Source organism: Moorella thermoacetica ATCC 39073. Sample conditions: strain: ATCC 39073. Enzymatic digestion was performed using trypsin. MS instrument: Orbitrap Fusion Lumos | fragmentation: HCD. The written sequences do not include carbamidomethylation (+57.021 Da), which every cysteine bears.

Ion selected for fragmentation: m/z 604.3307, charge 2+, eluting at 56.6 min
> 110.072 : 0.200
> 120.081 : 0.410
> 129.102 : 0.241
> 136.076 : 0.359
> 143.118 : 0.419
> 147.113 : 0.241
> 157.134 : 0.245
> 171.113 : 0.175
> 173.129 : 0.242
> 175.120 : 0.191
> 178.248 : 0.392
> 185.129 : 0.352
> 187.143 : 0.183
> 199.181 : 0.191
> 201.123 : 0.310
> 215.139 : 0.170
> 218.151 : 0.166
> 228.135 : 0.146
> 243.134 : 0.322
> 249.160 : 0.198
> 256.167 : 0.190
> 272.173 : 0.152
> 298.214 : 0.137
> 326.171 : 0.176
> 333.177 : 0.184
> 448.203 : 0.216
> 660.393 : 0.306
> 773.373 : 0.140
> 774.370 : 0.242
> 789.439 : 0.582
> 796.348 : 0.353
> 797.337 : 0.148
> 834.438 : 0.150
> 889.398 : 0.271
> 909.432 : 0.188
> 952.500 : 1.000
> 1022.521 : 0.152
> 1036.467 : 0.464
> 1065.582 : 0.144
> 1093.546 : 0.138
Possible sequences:
- AAIYETVELAK	high, 99%
Mods: none | Formula: C55H90N12O18 | Calculated mass: 1206.6496 Da | Precursor mass error: -2.3 ppm | Bonds covered: 6 of 10
Ions assigned:
952.50 y8
789.44 y7
136.08 imm(Y)
201.12 y2-NH3
660.39 y6
129.10 y1-H2O
147.11 y1
256.17 b3
218.15 y2
1065.58 y9